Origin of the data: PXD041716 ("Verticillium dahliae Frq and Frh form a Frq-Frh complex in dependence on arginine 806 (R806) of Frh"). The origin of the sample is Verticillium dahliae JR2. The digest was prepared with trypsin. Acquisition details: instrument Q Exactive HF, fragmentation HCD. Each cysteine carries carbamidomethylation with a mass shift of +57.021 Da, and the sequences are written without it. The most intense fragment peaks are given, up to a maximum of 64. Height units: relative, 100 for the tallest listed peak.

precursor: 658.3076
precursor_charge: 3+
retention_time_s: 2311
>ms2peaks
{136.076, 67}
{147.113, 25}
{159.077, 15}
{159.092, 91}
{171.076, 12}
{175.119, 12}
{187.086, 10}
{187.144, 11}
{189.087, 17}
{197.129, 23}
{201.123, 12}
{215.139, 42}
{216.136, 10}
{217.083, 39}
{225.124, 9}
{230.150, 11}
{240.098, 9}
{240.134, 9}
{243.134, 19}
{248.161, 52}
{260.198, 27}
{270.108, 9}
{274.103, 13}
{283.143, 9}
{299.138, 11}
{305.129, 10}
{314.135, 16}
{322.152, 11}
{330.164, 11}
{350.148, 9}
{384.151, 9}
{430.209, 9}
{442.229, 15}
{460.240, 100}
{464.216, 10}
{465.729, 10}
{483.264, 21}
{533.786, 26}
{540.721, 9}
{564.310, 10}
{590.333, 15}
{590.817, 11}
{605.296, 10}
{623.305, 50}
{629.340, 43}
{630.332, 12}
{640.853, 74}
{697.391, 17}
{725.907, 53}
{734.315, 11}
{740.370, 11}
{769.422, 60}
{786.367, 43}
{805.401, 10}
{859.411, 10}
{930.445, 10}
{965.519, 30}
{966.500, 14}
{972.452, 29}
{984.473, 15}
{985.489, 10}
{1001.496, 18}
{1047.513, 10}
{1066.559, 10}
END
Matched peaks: 147.113 is y1, 248.161 is y2, 460.240 is y4, 623.305 is y5, 786.367 is y6, 972.452 is y7, 159.077 is b2, 274.103 is b3, 859.411 is b8, 430.209 is b8++, 930.445 is b9, 465.729 is b9++, 1001.496 is b10, 230.150 is y2-H2O, 442.229 is y4-H2O, 605.296 is y5-H2O, 984.473 is b10-NH3, 189.087 is internal-DT-CO, 215.139 is internal-LE-CO, 217.083 is internal-DT, 225.124 is internal-LE-H2O, 243.134 is internal-LE, 314.135 is internal-PDT, 322.152 is internal-WY-CO, 350.148 is internal-WY, 136.076 is imm(Y), 159.092 is imm(W)
Proposed sequence: TGDTKLENAAWYYPDTK (0.90)
Formula: C89H129N21O30
Share of listed intensity explained: 53%
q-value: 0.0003
Species: Verticillium dahliae
Measured neutral mass: 1971.901 Da
Order not fixed by the main ion series: T1-G2, T4-N8, P14-D15